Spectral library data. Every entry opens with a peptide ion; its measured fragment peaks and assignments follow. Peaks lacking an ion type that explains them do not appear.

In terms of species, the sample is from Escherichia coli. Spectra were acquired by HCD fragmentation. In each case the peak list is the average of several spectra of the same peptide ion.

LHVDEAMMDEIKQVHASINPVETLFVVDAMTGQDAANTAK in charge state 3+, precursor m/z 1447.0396
350.219;6056 [b3]
433.242;2109 [y4]
465.246;3539 [b4]
575.315;5415 [y6]
594.288;3068 [b5]
665.325;4265 [b6]
690.341;2215 [y7]
796.368;4031 [b7]
875.423;5886 [y9]
927.409;2770 [b8]
976.471;5518 [y10]
1042.433;3589 [b9]
1081.526;6865 [b19++]
1107.511;4188 [y11]
1171.481;2633 [b10]
1178.547;7455 [y12]
1179.566;6545 [y12 isotope]
1244.116;2796 [b22++]
1284.560;3986 [b11]
1293.576;9185 [y13]
1342.167;1924 [b24-H2O++]
1351.179;5298 [b24++]
1392.646;9999 [y14]
1474.231;4201 [b26++]
1491.716;6854 [y15]
1638.777;8647 [y16]
1852.916;2890 [y18]
1981.957;2222 [y19]
2178.075;3392 [y21]
Match probability: 0.98